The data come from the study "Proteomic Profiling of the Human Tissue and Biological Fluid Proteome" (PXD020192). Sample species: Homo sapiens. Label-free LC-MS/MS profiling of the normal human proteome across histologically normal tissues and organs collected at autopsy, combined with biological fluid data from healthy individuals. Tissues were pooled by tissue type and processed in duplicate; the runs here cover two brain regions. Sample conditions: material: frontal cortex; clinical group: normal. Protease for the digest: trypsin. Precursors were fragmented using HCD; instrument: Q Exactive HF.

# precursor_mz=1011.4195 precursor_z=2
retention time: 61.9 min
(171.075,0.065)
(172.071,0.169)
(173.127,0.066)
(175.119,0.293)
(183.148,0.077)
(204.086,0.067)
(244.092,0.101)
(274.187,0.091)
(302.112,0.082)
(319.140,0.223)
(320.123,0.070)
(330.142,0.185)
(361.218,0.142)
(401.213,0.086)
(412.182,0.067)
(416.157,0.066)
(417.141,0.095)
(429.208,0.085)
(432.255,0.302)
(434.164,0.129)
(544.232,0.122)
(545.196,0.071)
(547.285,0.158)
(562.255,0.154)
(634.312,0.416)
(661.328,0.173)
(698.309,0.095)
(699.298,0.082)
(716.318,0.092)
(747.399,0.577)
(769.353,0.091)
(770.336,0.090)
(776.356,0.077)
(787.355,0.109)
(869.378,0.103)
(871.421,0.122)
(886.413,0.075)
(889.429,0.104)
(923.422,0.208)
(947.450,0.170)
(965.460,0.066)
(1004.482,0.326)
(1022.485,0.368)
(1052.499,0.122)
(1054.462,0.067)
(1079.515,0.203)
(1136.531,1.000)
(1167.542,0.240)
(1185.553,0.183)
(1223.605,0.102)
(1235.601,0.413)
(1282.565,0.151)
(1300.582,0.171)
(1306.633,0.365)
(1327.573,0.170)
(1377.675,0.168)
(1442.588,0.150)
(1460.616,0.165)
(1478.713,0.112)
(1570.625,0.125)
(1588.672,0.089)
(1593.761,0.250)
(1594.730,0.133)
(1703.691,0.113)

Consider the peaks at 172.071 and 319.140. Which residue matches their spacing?
The two peaks differ by 147.069; this matches phenylalanine (F), residue mass 147.068.

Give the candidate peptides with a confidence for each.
{"NGFDQC(cam)DYGW(diox)LSDASVR": "fairly high"}

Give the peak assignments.
y7 = 747.40, y6 = 634.31, y9 = 1022.49, y9-H2O = 1004.48, y4 = 432.26, y1 = 175.12, y10-H2O = 1167.54, b3 = 319.14, y10 = 1185.55, y11 = 1300.58, y8-H2O = 947.45, b2 = 172.07, y12 = 1460.62, y5 = 547.29, y11-H2O = 1282.57, y12-H2O = 1442.59, y3 = 361.22, b4 = 434.16, y14 = 1703.69, int(DQ) = 244.09, b4-NH3 = 417.14, y2 = 274.19, y13 = 1588.67, b3-NH3 = 302.11, b5-NH3 = 545.20, int(GFD) = 320.12, y8 = 965.46, b4-H2O = 416.16